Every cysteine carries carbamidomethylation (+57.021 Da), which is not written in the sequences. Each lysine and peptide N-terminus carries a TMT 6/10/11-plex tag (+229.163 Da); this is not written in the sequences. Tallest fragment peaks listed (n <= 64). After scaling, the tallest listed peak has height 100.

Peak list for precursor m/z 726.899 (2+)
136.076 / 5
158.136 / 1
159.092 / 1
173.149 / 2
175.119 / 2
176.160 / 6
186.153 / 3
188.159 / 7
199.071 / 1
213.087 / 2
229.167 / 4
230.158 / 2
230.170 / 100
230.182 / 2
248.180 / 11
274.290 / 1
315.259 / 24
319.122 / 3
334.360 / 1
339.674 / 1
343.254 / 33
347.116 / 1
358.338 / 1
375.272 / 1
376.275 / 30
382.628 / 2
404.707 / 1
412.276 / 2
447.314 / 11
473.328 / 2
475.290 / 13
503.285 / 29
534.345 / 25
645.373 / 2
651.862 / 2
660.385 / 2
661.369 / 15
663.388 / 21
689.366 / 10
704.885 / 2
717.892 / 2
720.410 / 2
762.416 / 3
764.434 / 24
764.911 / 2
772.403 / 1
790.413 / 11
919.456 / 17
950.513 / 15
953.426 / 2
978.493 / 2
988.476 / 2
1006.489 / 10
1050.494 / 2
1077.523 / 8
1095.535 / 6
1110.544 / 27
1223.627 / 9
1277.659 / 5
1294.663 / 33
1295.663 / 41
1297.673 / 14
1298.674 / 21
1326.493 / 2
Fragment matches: 376.275 [y1] | 447.314 [y2] | 534.345 [y3] | 663.388 [y4] | 764.434 [y5] | 950.513 [y6] | 1110.544 [y7] | 343.254 [b1] | 503.285 [b2] | 689.366 [b3] | 790.413 [b4] | 919.456 [b5] | 1006.489 [b6] | 1077.523 [b7] | 645.373 [y4-H2O] | 772.403 [b4-H2O] | 988.476 [b6-H2O] | 315.259 [a1] | 475.290 [a2] | 661.369 [a3] | 762.416 [a4] | 978.493 [a6] | 717.892 [precursor-H2O^2+] | 319.122 [int CW-CO] | 347.116 [int CW] | 159.092 [imm(W)] | 230.170 [tag ion]
Hits:
1. LCWTESAK (0.99)
Mods: only the fixed ones
Elemental formula: C59[13C]8H107N13[15N]2O18S
Monoisotopic mass: 1451.7848 Da
Explained intensity: 68%
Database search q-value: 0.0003
Protein: Amine oxidase [flavin-containing] B (MAOB, P27338)
Observed mass: 1451.783 Da
Order not fixed by the main ion series: none

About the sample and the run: Source species: Homo sapiens. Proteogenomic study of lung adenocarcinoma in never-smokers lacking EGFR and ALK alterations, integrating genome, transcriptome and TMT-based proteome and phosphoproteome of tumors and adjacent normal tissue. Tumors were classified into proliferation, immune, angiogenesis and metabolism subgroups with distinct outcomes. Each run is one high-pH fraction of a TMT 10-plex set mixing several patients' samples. Recorded for this sample: material: lung tissue; clinical group: never-smoker lung adenocarcinoma without EGFR or ALK alteration; extract: tryptic peptides, high-pH reversed-phase fraction, global proteome; fraction: 14. Digested with trypsin. The mass spectrometer used was Q Exactive, with HCD as the fragmentation method.